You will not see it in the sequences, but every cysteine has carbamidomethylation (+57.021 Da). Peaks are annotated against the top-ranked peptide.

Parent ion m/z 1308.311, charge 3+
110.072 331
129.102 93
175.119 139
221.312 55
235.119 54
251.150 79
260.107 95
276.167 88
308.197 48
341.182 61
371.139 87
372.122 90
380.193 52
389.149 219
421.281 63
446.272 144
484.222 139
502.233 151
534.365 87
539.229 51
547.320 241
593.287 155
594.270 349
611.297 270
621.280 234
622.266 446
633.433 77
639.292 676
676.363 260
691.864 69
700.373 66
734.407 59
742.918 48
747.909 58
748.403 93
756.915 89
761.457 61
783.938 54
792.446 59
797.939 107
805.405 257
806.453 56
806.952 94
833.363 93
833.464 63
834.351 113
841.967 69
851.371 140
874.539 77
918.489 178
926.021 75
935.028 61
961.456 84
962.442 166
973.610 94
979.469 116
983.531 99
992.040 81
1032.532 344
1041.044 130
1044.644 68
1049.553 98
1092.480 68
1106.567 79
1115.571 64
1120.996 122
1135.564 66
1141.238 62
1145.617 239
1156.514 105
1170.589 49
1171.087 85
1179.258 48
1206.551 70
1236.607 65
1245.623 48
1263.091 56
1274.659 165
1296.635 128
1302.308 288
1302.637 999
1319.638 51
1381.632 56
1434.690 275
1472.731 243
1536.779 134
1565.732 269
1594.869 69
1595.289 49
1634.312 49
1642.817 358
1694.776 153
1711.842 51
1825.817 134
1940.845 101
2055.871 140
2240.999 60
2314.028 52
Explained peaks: 175.119 = y1 +R, 276.167 = y2 +T, 446.272 = y4 +GL, 547.320 = y5 +T, 676.363 = y6 +E, 805.405 = y7 +E, 918.489 = y8 +L, 1032.532 = y9 +N, 1145.617 = y10 +L, 1274.659 = y11 +E, 1434.690 = y12 +C, 1565.732 = y13 +M, 1694.776 = y14 +E, 1825.817 = y15 +M, 1940.845 = y16 +D, 2055.871 = y17 +D, 1092.480 = y18 2+ +K, 2240.999 = y19 +G, 1120.996 = y19 2+, 1156.514 = y20 2+ +A, 1472.731 = y26 2+, 1536.779 = y27 2+ +K, 1642.817 = y29 2+ +PD, 260.107 = b2 +QM, 389.149 = b3 +E, 502.233 = b4 +L, 639.292 = b5 +H, 851.371 = b7 +PD, 979.469 = b8 +K, 700.373 = b12 2+, 756.915 = b13 2+ +L, 806.453 = b14 2+ +V, 841.967 = b15 2+ +A, 992.040 = b18 2+ +GKD, 1049.553 = b19 2+ +D, 1634.312 = y29-NH3 2+, 371.139 = b3-H2O, 372.122 = b3-NH3, 484.222 = b4-H2O, 621.280 = b5-H2O, 622.266 = b5-NH3, 833.363 = b7-H2O, 834.351 = b7-NH3, 961.456 = b8-H2O, 962.442 = b8-NH3, 691.864 = b12-NH3 2+, 747.909 = b13-H2O 2+, 748.403 = b13-NH3 2+, 1594.869 = b14-NH3, 797.939 = b14-NH3 2+, 833.464 = b15-NH3 2+, 926.021 = b17-NH3 2+, 983.531 = b18-NH3 2+, 1041.044 = b19-NH3 2+, 1106.567 = b20-NH3 2+, 1170.589 = b21-H2O 2+, 1171.087 = b21-NH3 2+, 1236.607 = b22-NH3 2+, 611.297 = a5, 1302.308 = precursor-H2O 3+, 1302.637 = precursor-NH3 3+, 235.119 = internal HP, 251.150 = internal LH, 308.197 = internal PPI, 341.182 = internal PDK, 380.193 = internal ELH, 421.281 = internal PPIL, 534.365 = internal PPILL, 633.433 = internal PPILLV, 110.072 = imm H, 806.952 = b14 2+ 13C
Candidates, best first:
1. QMELHPDKPPILLVAGKDDMEMCELNLEETGLTR 0.99
Chemical formula: C167H276N44O56S4; Calculated mass: 3921.8985 Da; Explained intensity: 84%; Bond coverage: 27 of 33; Protein match: Unconventional myosin-VI (MYO6, Q9UM54); Protein positions: 1214-1247; Protein's organism: Homo sapiens; Measured neutral mass: 3921.911 Da

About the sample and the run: This one is from Homo sapiens. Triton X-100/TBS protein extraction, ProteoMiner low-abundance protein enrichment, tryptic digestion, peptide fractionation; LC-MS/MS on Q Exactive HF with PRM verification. Conditions of this sample: material: kidney tissue; method: LC-MS/MS, Q Exactive HF. Protease used: trypsin. Precursors were fragmented using HCD.